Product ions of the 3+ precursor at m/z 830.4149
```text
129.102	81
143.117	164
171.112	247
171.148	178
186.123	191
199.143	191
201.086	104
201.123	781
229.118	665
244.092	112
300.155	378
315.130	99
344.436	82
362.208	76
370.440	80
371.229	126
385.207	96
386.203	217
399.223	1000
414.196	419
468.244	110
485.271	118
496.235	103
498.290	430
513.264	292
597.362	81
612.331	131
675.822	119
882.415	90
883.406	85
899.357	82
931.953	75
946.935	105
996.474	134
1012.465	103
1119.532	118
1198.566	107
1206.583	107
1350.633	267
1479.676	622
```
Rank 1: DIAVVVAENVPAADILSEC[Glutathione]KK
Assignment confidence: 0.40
Not ruled out: none
Labelled peaks:
- 129.102: y1-H2O
- 143.117: AV-CO internal
- 171.112: AV internal
- 171.148: VV-CO internal
- 199.143: VV internal
- 201.086: AE internal
- 201.123: a2
- 229.118: b2
- 244.092: EN internal
- 300.155: b3
- 315.130: AEN internal
- 371.229: a4
- 399.223: b4
- 414.196: VAEN internal
- 468.244: PAADI internal
- 498.290: b5
- 597.362: b6
- 899.357: y5
- 946.935: y15(2+)
- 996.474: y16(2+)
- 1479.676: y11

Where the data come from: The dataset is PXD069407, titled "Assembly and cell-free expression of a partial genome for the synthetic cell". Sample conditions: material: cell-free expression reaction (PURE system); time: 16 h at 37 °C; extract: tryptic digest. Peptides were produced with trypsin as the protease. Instrument: Q Exactive.